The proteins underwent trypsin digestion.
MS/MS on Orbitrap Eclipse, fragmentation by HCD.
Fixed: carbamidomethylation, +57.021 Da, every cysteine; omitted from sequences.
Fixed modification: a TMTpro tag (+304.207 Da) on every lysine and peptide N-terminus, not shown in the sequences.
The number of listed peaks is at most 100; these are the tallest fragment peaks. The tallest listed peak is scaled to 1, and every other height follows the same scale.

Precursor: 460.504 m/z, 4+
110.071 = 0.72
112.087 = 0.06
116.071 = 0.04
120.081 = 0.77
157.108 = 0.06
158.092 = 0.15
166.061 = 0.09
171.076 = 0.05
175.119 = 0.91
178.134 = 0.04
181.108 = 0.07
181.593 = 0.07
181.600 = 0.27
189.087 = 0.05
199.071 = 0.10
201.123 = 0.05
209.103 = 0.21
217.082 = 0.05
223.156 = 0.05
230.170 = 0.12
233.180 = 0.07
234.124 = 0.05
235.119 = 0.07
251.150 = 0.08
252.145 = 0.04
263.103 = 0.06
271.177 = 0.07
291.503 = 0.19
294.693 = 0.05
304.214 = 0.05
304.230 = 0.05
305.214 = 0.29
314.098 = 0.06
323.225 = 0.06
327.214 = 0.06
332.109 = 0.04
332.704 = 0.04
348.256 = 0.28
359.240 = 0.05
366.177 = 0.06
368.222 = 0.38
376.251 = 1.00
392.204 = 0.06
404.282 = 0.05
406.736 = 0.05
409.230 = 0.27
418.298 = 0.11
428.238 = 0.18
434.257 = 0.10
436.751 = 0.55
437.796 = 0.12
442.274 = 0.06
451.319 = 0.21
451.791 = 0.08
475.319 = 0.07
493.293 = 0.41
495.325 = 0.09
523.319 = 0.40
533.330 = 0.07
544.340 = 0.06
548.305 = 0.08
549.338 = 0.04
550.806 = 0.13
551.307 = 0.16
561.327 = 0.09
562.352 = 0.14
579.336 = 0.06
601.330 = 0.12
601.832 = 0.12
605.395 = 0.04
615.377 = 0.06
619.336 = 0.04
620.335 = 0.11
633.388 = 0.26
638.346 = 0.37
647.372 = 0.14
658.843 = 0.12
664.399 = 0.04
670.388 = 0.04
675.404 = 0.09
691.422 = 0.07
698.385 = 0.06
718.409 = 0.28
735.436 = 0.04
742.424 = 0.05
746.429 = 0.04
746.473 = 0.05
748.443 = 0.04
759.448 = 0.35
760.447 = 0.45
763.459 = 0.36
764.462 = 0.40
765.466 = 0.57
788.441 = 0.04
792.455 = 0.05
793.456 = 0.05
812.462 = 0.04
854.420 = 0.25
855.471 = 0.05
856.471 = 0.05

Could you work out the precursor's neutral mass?
The neutral mass is 1837.987 Da, from (m/z − 1.00728) × 4.

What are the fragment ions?
175.12 [y1], 409.23 [y3], 664.40 [y5], 332.70 [y5²⁺], 735.44 [y6], 368.22 [y6²⁺], 436.75 [y7²⁺], 291.50 [y7³⁺], 493.29 [y8²⁺], 550.81 [y9²⁺], 601.33 [y10²⁺], 658.84 [y11²⁺], 376.25 [b1], 523.32 [b2], 638.35 [b3], 854.42 [b5], 157.11 [y1-H2O], 158.09 [y1-NH3], 392.20 [y3-NH3], 548.31 [y4-NH3], 647.37 [y5-NH3], 718.41 [y6-NH3], 855.47 [y7-NH3], 428.24 [y7-NH3²⁺], 620.34 [b3-H2O], 348.26 [a1], 495.33 [a2], 181.11 [int. HA-CO], 189.09 [int. DT-CO], 199.07 [int. DT-H2O], 209.10 [int. HA], 217.08 [int. DT], 223.16 [int. IH-CO], 235.12 [int. PH], 251.15 [int. IH], 263.10 [int. FD], 314.10 [int. DTD-H2O], 327.21 [int. AVR], 332.11 [int. DTD], 366.18 [int. DIH], 110.07 [imm H], 112.09 [imm R-NH3], 120.08 [imm F], 305.21 [intact tag], 551.31 [y9²⁺+i], 601.83 [y10²⁺+i], 856.47 [y7-NH3+i]

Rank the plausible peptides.
#1 AFDTDIHAVRPHR (99%)

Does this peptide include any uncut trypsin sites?
There are none.

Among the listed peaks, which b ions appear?
b1, b2, b3 and b5.

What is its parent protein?
Histidine ammonia-lyase (Hal, P35492), residues 347 to 359.